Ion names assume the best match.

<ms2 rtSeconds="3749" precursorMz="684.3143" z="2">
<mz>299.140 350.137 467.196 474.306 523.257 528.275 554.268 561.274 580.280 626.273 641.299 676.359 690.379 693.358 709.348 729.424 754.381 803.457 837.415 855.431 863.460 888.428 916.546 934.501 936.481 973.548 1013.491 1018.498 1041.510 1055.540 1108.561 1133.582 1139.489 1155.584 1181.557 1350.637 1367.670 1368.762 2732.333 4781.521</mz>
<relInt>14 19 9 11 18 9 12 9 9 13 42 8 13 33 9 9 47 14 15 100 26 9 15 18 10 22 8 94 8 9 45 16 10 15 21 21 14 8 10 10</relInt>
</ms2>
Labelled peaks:
| m/z | ion |
|---|---|
| 554.268 | y4 |
| 641.299 | y5 |
| 754.381 | y6 |
| 855.431 | y7 |
| 1018.498 | y8 |
| 1181.557 | y9 |
| 350.137 | b3 |
| 837.415 | y7-18 |
Plausible peptides:
1. GEYYTLSMFEK, near certain, 99%
Modified residues: none; Monoisotopic mass: 1366.6115 Da; Precursor mass error: +1.9 ppm; Matched intensity: 44%; Cleavages seen: 6 of 10; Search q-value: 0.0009; Measured neutral mass: 1366.614 Da; Stretches of unproven order: G1-E2, M8-K11

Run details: Species: Adineta vaga. Recorded for this sample: material: whole animal soluble protein extract. Enzyme: trypsin. Acquired on timsTOF Pro.